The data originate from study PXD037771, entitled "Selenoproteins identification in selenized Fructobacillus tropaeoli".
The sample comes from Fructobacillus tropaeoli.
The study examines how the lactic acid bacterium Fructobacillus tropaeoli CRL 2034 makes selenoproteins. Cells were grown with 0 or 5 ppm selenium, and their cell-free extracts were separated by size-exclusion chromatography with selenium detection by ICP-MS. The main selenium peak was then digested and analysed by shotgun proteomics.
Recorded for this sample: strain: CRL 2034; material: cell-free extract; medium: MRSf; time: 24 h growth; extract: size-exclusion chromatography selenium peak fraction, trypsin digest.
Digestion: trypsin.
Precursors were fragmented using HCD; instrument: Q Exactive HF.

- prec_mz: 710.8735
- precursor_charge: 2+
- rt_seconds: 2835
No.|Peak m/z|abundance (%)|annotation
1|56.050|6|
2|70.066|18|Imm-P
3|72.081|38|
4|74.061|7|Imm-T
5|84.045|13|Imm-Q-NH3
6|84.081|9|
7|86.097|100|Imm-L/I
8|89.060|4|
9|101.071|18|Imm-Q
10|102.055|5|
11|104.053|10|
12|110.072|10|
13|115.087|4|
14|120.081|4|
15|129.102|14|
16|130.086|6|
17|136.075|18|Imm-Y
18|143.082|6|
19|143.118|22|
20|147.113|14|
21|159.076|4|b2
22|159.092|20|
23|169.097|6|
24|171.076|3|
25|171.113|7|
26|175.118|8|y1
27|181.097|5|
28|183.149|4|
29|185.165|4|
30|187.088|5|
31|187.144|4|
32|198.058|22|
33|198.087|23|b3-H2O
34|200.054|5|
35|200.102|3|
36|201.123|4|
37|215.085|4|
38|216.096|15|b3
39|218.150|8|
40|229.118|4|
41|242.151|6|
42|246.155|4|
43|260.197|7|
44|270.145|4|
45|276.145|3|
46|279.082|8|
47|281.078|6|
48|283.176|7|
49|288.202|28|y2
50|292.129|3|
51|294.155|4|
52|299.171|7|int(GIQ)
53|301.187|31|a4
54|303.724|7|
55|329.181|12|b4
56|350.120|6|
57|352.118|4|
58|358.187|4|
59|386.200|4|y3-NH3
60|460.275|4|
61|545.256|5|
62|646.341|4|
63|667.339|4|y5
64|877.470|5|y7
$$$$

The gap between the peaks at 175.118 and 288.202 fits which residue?
Spacing 113.084 -> leucine or isoleucine (L/I), residue mass 113.084.

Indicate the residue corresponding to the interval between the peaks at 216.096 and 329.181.
The gap comes to 113.085. The residue that fits is leucine or isoleucine (L/I), residue mass 113.084.

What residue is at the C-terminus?
Arginine (R)

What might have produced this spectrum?
- ASGIQSPIYTDLR: 99%